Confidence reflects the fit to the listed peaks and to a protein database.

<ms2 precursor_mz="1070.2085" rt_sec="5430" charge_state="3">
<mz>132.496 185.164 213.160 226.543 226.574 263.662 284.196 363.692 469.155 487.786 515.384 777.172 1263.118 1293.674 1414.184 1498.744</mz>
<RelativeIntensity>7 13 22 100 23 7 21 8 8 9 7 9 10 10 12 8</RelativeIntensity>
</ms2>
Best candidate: IVAVSDVSGGLYNENGLDINDLIAYRDANK (confidence 0.60)
Identified fragments:
y23++	1263.12
y28++	1498.74
b2+ +IV	213.16
b3+ +A	284.20
a2+	185.16

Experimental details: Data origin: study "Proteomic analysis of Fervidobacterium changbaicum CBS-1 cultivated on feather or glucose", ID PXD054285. Organism(s): Fervidobacterium changbaicum. The protein sample was treated with trypsin for digestion. The measurements were made on Orbitrap Exploris 480.